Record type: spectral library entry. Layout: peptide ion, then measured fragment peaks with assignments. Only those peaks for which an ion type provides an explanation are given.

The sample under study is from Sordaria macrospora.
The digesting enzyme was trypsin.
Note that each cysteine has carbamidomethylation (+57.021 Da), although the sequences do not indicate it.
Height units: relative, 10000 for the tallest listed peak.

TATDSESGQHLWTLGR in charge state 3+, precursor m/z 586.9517
* 145.097   10000 "a2"
* 173.092   6040 "b2"
* 175.119   1032 "y1"
* 189.086   751 "internal TD-CO"
* 199.071   450 "internal TD-H2O"
* 203.066   205 "internal DS"
* 217.081   1747 "internal TD"
* 232.140   1940 "y2"
* 251.150   235 "internal HL"
* 273.119   219 "internal SGQ"
* 274.138   591 "b3"
* 286.103   715 "internal TDS-H2O"
* 304.114   764 "internal TDS"
* 345.224   1071 "y3"
* 410.175   215 "internal SGQH"
* 441.750   874 "y7++"
* 446.270   3572 "y4"
* 534.287   569 "y9++"
* 632.350   7603 "y5"
* 642.323   632 "y11++"
* 745.435   4592 "y6"
* 784.864   697 "y14-H2O++"
* 793.881   2949 "y14++"
* 829.394   432 "y15++"
* 859.342   257 "b9-H2O"
* 882.493   4409 "y7"
* 1010.550   424 "y8"
* 1067.575   1683 "y9"
* 1154.609   5483 "y10"
* 1283.634   306 "y11"
* 1352.659   839 "y12-H2O"
* 1370.667   5239 "y12"
* 1467.680   900 "y13-H2O"
* 1485.702   2917 "y13"
Reliability: 0.99

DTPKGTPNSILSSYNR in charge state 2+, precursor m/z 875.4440
* 175.119   271 "y1"
* 189.087   196 "a2"
* 217.080   136 "b2"
* 226.155   3140 "internal PK"
* 283.176   283 "internal PKG"
* 289.160   112 "y2"
* 296.123   162 "b3-H2O"
* 297.154   122 "internal NSI-H2O"
* 315.166   391 "internal NSI"
* 384.224   1045 "internal TPKG"
* 424.219   229 "b4-H2O"
* 452.226   225 "y3"
* 481.238   300 "b5-H2O"
* 499.251   354 "b5"
* 539.256   289 "y4"
* 572.304   139 "a6"
* 575.797   118 "y10++"
* 582.289   831 "b6-H2O"
* 600.298   969 "b6"
* 626.290   848 "y5"
* 709.875   156 "y13-H2O++"
* 718.878   833 "y13++"
* 739.374   967 "y6"
* 767.404   6274 "y14++"
* 808.925   253 "y15-H2O++"
* 817.929   1486 "y15++"
* 852.460   319 "y7"
* 866.437   3755 "prec-H2O++"
* 939.488   467 "y8"
* 1053.530   382 "y9"
* 1132.577   181 "y10-H2O"
* 1133.553   313 "y10-NH3"
* 1150.585   10000 "y10"
* 1251.627   1566 "y11"
* 1290.641   587 "y12-H2O"
* 1308.653   6343 "y12"
* 1436.742   1097 "y13"
* 1515.794   1746 "y14-H2O"
* 1533.805   383 "y14"
Reliability: 0.99

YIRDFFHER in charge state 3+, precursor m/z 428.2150
* 110.071   2482 "immonium H"
* 112.087   364 "immonium R-NH3"
* 120.081   6479 "immonium F"
* 136.076   5117 "immonium Y"
* 158.092   141 "y1-NH3"
* 175.119   2852 "y1"
* 239.113   154 "internal HE-CO"
* 249.159   1105 "a2"
* 267.108   257 "internal HE"
* 274.645   386 "b4++"
* 286.151   291 "y2-H2O"
* 287.134   211 "y2-NH3"
* 304.161   2859 "y2"
* 368.183   597 "y5++"
* 385.216   273 "internal IRD"
* 422.210   146 "prec-H2O+++"
* 422.542   404 "prec-NH3+++"
* 424.191   498 "y3-NH3"
* 425.692   154 "y6++"
* 441.219   10000 "y3"
* 495.232   820 "y7-NH3++"
* 503.745   1478 "y7++"
* 531.255   241 "b4-NH3"
* 532.284   228 "internal IRDF"
* 548.282   3582 "b4"
* 551.778   409 "y8-NH3++"
* 560.287   3240 "y8++"
* 588.289   2344 "y4"
* 667.355   4167 "a5"
* 678.318   191 "b5-NH3"
* 695.350   3252 "b5"
* 735.356   541 "y5"
* 814.423   1440 "a6"
* 842.418   2026 "b6"
* 850.383   436 "y6"
* 1282.622   6504 "prec"
Reliability: 0.99

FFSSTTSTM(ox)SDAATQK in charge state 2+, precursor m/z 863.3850
* 120.079   8518 "immonium F"
* 129.102   2791 "y1-H2O"
* 147.113   741 "y1"
* 230.112   511 "internal TQ"
* 235.108   770 "internal FS"
* 258.144   790 "y2-NH3"
* 267.149   10000 "a2"
* 275.172   885 "y2"
* 295.145   6131 "b2"
* 364.164   843 "b3-H2O"
* 376.218   3818 "y3"
* 382.176   1972 "b3"
* 447.257   1591 "y4"
* 451.199   535 "b4-H2O"
* 518.291   1986 "y5"
* 552.246   622 "b5-H2O"
* 633.321   861 "y6"
* 653.300   700 "b6-H2O"
* 720.347   3052 "y7"
* 803.385   1003 "y8-CH4SO"
* 867.388   1387 "y8"
* 968.434   3254 "y9"
* 1055.468   5501 "y10"
* 1092.509   2536 "y11-CH4SO"
* 1156.515   4772 "y11"
* 1193.557   1034 "y12-CH4SO"
* 1257.560   1283 "y12"
* 1280.593   846 "y13-CH4SO"
* 1344.579   1839 "y13"
* 1431.621   4049 "y14"
Reliability: 0.99

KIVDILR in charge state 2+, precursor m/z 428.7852
* 72.081   1013 "immonium V"
* 84.081   10000 "immonium K-NH3"
* 86.097   5423 "immonium L/I"
* 101.108   957 "a1"
* 112.087   138 "immonium R-NH3"
* 158.092   396 "y1-NH3"
* 175.119   2040 "y1"
* 185.165   819 "internal IV-CO"
* 213.159   260 "internal IV"
* 214.191   171 "a2"
* 224.177   517 "b2-H2O"
* 225.160   696 "b2-NH3"
* 242.186   682 "b2"
* 271.176   419 "y2-NH3"
* 288.202   433 "y2"
* 328.186   529 "internal IVD"
* 341.256   267 "b3"
* 401.286   2956 "y3"
* 420.272   1799 "prec-NH3++"
* 516.314   2420 "y4"
* 569.365   143 "b5"
* 615.382   7716 "y5"
* 728.467   4896 "y6"
Reliability: 0.99